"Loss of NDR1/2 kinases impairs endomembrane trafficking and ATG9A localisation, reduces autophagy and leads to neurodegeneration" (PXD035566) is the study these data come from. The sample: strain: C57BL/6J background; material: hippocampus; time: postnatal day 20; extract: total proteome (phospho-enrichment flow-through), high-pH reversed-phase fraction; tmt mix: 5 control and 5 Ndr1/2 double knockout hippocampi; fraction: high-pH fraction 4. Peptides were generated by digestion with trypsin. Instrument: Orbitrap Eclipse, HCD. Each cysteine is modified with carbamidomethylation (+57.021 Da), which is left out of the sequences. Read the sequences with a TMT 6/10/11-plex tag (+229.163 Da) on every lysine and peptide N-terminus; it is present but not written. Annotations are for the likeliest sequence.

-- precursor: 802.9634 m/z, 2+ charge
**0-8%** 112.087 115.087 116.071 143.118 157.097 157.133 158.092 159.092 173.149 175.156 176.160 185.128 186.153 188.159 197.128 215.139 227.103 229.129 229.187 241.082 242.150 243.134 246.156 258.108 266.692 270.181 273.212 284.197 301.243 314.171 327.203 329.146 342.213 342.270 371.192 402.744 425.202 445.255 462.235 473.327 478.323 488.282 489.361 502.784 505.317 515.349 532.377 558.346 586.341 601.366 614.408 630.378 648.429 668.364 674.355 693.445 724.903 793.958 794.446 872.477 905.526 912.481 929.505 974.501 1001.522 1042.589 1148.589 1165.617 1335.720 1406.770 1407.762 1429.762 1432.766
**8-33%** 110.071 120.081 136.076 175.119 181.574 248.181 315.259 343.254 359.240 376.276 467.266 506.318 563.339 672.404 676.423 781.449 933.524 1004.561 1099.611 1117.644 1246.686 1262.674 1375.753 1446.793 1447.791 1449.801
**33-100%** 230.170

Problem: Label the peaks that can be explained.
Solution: 175.119 [y1] | 246.156 [y2] | 359.240 [y3] | 488.282 [y4] | 601.366 [y5] | 672.404 [y6] | 929.505 [y8] | 1042.589 [y9] | 1099.611 [y10] | 1262.674 [y11] | 343.254 [b1] | 506.318 [b2] | 563.339 [b3] | 676.423 [b4] | 933.524 [b6] | 1004.561 [b7] | 1117.644 [b8] | 1246.686 [b9] | 158.092 [y1-NH3] | 229.129 [y2-NH3] | 342.213 [y3-NH3] | 912.481 [y8-NH3] | 315.259 [a1] | 478.323 [a2] | 648.429 [a4] | 905.526 [a6] | 793.958 [parent-H2O++] | 794.446 [parent-NH3++] | 157.133 [internal AL-CO] | 185.128 [internal AL] | 215.139 [internal LE-CO] | 242.150 [internal LQ] | 243.134 [internal LE] | 258.108 [internal QE] | 314.171 [internal EAL] | 329.146 [internal QEA] | 371.192 [internal LQE] | 462.235 [internal YGLQ] | 112.087 [imm R-NH3] | 136.076 [imm Y] | 230.170 [whole tag]

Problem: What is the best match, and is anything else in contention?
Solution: LYGLQEALEIAR
Confidence: 99%
Close rivals: -

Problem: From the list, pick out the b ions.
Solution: b1, b2, b3, b4, b6, b7, b8 and b9.

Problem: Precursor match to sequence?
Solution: Error in ppm: -0.9 (calculated m/z 802.9641).

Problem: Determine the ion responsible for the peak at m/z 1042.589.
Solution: Ion y9 is the peak at m/z 1042.589: the last 9 residues (LQEALEIAR), charge 1+.

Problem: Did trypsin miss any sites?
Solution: No, none.